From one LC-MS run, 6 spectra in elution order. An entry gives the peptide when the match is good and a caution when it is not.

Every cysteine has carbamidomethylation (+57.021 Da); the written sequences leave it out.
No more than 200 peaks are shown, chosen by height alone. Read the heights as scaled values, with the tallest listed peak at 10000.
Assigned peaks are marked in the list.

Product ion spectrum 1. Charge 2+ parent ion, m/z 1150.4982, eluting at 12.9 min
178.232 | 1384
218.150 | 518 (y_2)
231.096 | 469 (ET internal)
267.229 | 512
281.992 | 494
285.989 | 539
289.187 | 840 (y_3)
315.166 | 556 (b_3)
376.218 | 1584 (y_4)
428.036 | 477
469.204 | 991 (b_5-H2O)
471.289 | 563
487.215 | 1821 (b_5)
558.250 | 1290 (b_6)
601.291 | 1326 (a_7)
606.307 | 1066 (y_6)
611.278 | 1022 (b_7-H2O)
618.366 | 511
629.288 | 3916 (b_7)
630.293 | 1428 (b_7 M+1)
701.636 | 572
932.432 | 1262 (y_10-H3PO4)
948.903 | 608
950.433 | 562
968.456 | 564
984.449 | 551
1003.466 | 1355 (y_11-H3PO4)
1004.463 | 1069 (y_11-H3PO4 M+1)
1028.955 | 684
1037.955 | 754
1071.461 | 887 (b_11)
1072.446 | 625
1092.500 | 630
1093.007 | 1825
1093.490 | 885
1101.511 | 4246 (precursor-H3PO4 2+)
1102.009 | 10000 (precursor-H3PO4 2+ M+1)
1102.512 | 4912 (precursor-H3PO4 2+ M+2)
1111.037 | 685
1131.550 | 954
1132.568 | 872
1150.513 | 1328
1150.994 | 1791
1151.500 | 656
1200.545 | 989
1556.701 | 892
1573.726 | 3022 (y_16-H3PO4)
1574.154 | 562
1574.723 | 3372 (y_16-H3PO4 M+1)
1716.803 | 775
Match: KGEGDAAPSEEKAGS[Phospho]AETESAAK
Reliability: fairly confident, 95%
Calculated mass: 2298.9853 Da; Stretches of unproven order: K1-E3, G4-D5, P8-E11, K12-E17, T18-E19, A22-K23

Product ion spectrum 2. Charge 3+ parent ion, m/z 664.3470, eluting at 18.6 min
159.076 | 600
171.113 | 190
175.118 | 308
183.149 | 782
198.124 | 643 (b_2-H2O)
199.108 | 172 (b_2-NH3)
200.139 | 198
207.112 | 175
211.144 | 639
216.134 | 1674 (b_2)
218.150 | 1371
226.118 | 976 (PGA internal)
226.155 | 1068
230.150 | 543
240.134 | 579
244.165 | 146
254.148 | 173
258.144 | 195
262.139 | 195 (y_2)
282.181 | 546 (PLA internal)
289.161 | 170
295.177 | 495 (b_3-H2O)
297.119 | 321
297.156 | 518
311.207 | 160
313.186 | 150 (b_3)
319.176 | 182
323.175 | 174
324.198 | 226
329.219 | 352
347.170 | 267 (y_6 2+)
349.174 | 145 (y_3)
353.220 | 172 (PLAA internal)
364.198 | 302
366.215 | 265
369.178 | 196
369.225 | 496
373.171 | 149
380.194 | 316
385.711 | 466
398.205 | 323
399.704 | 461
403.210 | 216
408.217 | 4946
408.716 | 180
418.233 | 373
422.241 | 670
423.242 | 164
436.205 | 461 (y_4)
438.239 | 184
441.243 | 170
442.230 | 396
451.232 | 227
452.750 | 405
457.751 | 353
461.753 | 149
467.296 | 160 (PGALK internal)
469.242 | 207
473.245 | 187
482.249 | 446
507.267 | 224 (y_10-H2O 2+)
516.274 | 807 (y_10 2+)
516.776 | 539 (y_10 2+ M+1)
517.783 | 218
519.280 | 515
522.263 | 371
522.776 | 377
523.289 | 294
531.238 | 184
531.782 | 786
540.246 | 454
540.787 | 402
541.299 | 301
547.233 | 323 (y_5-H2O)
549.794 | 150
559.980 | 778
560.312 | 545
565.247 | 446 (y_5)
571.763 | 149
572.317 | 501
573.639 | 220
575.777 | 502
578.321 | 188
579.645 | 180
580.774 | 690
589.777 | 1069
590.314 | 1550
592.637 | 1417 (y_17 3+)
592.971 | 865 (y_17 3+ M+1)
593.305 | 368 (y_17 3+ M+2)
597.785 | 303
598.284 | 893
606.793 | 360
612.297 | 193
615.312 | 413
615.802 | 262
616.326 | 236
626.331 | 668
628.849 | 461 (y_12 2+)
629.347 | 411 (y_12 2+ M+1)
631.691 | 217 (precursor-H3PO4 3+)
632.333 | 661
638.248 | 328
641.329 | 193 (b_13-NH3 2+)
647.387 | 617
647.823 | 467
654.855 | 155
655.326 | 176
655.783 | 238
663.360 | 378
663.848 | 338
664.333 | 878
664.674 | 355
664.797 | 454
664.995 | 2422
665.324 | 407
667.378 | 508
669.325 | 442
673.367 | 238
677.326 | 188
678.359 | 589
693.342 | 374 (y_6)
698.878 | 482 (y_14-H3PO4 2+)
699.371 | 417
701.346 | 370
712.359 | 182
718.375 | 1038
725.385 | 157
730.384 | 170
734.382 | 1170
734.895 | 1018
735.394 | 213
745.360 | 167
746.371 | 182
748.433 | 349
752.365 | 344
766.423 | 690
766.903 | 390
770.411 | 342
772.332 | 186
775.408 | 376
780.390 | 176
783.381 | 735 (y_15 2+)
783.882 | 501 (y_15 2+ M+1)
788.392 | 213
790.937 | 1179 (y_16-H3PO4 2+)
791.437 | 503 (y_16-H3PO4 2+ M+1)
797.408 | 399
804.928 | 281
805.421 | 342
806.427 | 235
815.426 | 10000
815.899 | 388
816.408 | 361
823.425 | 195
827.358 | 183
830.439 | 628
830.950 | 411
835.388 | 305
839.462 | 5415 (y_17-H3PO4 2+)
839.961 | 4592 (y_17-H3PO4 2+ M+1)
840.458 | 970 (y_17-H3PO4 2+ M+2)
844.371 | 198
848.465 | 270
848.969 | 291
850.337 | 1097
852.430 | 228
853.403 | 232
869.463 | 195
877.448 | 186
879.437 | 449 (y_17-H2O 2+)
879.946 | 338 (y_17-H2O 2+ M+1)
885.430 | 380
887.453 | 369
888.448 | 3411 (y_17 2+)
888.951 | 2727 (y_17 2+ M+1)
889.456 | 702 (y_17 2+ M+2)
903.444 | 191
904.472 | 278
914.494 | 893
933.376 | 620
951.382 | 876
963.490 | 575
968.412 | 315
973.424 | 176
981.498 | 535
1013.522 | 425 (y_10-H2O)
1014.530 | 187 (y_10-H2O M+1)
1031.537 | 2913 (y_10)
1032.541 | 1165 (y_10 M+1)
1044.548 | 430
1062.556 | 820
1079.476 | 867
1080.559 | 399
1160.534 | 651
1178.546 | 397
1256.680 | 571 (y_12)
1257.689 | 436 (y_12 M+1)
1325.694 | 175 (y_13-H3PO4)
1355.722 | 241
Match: SKPLAAS[Phospho]PKPGALKESSDK
Reliability: confident, 99%
Calculated mass: 1990.0136 Da; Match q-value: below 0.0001; Stretches of unproven order: S1-K2, A5-S7, P8-K9, P10-L13, D18-K19

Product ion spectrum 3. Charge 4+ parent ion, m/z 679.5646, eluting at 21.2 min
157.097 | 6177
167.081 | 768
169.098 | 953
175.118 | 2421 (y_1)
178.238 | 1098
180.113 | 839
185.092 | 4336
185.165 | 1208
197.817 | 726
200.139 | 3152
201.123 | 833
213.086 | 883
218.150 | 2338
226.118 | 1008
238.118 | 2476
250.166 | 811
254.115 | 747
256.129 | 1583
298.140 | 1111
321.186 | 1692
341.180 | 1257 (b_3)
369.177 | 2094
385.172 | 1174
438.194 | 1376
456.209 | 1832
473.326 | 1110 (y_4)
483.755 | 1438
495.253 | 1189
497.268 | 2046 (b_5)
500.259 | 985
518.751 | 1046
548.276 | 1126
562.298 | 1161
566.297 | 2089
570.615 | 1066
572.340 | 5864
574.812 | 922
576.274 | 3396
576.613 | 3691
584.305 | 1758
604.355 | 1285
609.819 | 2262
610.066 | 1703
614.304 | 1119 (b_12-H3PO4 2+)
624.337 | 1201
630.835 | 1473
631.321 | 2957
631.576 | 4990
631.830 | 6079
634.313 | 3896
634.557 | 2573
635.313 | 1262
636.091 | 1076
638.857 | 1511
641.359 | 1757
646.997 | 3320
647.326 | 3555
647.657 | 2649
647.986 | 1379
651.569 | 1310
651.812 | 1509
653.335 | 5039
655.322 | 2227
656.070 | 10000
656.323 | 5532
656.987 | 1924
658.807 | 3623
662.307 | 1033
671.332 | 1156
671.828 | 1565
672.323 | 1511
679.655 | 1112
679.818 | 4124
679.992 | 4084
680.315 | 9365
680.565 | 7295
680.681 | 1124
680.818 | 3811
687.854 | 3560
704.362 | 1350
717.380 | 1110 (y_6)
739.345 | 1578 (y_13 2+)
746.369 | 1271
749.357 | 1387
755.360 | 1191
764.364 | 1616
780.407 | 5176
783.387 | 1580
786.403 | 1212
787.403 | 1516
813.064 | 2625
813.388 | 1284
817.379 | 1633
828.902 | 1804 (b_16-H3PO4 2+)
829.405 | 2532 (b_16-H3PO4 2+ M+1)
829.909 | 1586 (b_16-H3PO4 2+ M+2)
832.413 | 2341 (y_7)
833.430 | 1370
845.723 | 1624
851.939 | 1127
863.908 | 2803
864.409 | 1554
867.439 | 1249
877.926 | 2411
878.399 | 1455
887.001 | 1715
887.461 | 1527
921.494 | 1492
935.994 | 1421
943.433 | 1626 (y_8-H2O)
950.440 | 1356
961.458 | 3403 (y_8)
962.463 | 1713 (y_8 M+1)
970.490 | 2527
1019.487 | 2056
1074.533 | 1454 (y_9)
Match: KPDGVKES[Phospho]TESSNTTIEDEDVKAR
Reliability: doubtful, 30%
Alternatives: KPDGVKESTES[Phospho]SNTTIEDEDVKAR, doubtful, 20%; KPDGVKEST[Phospho]ESSNTTIEDEDVKAR, doubtful, 20%; KPDGVKESTESS[Phospho]NTTIEDEDVKAR, doubtful, 10%

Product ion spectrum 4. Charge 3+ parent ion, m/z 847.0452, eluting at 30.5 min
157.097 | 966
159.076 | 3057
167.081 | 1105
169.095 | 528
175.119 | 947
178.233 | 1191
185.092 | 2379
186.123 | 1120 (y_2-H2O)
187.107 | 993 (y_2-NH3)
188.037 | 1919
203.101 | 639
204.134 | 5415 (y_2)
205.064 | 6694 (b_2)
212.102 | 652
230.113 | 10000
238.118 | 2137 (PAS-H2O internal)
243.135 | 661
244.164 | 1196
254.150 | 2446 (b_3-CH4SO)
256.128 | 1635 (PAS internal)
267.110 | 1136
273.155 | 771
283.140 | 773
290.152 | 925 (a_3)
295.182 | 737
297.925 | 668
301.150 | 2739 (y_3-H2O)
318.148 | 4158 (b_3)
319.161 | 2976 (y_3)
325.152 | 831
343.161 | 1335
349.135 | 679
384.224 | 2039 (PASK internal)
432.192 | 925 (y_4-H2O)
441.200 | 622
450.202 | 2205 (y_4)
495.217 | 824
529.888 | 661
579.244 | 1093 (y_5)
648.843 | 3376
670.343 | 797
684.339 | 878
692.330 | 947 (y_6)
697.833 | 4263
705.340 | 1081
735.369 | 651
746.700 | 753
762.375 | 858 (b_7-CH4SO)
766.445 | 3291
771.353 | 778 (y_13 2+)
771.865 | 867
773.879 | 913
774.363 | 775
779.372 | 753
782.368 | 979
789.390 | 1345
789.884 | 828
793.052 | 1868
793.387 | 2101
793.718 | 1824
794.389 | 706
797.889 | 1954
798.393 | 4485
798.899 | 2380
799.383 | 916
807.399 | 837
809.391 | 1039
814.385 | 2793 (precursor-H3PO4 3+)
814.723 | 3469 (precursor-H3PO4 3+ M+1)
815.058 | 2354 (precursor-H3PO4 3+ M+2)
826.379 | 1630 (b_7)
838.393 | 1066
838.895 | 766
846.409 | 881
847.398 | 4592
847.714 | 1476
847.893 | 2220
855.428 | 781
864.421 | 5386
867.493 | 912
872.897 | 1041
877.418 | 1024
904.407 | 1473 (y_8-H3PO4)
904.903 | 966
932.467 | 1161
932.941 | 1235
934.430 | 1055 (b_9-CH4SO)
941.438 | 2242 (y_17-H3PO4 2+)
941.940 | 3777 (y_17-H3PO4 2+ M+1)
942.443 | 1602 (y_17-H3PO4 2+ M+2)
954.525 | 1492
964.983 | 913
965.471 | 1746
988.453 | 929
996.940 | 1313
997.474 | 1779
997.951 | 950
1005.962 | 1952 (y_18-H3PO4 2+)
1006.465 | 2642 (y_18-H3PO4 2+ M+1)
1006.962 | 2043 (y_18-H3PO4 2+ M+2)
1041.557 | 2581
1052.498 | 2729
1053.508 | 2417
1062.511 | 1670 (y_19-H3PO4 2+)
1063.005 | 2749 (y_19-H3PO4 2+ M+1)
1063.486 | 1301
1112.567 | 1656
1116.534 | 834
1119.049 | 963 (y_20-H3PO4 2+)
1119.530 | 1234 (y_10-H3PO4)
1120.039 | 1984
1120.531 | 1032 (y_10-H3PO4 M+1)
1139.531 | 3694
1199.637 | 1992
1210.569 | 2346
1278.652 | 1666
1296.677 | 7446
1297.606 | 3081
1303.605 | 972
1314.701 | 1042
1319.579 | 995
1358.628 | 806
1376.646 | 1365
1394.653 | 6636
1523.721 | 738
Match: GM[Oxidation]IIEHEGDRPASKT[Phospho]EIEMDGK
Reliability: fairly confident, 90%
Alternatives: GM[Oxidation]IIEHEGDRPAS[Phospho]KTEIEMDGK, doubtful, 10%
Calculated mass: 2538.1132 Da; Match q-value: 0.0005; Stretches of unproven order: G1-M2, I4-E7, G8-D9, R10-E16, G21-K22

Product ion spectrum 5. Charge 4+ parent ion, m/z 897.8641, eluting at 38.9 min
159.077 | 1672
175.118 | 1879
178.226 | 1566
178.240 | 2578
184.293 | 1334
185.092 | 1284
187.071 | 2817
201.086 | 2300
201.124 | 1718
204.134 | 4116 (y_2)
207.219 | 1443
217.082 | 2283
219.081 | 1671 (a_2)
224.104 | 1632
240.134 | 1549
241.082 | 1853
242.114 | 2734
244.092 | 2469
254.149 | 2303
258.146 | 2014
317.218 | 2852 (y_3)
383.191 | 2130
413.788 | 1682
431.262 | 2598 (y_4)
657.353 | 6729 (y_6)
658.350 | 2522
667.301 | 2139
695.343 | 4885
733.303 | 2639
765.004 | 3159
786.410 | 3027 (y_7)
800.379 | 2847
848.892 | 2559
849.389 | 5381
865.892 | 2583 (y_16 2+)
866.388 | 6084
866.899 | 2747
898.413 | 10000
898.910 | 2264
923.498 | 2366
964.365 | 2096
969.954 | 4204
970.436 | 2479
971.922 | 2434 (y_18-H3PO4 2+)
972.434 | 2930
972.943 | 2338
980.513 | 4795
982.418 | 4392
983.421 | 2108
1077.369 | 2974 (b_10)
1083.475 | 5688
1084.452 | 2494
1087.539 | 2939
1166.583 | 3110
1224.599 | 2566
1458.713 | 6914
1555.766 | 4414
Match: DMKGGQDDDDAETGLT[Phospho]EGEGEGEEEKEPENLGK
Reliability: leaning, 65%
Alternatives: DMKGGQDDDDAET[Phospho]GLTEGEGEGEEEKEPENLGK, doubtful, 25%

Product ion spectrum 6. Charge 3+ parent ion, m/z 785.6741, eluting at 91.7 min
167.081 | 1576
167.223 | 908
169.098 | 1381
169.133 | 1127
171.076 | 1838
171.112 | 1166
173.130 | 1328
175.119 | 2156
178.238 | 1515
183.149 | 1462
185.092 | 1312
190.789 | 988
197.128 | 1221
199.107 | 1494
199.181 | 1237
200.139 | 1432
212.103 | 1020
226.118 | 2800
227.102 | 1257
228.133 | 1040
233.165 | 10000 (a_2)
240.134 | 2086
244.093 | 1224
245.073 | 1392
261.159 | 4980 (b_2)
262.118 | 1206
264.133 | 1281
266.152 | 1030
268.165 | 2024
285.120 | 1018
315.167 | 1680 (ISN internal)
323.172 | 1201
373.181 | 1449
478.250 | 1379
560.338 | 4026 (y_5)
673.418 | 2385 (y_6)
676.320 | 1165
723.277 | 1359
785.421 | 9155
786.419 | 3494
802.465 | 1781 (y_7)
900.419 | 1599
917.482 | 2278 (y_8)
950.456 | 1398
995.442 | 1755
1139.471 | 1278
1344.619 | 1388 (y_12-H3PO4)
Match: FIIGS[Phospho]VSEDNS[Phospho]EDEISNLVK
Reliability: tentative, 50%
Alternatives: FIIGSVS[Phospho]EDNS[Phospho]EDEISNLVK, doubtful, 25%; FIIGS[Phospho]VS[Phospho]EDNSEDEISNLVK, doubtful, 15%

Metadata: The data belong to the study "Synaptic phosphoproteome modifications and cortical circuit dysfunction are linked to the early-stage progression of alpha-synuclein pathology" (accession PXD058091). Sample species: Mus musculus. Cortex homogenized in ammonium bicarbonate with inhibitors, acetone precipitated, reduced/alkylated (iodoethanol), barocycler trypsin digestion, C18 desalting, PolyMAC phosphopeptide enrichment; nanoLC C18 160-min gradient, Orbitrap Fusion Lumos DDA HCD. Experimental condition: strain: C57; material: sensorimotor cortex homogenate; treatment: alpha-synuclein preformed fibrils; time: 3 months post-injection; extract: phosphopeptide enrichment (PolyMAC). The proteins were cleaved with trypsin. MS instrument: Orbitrap Fusion Lumos | fragmentation: HCD.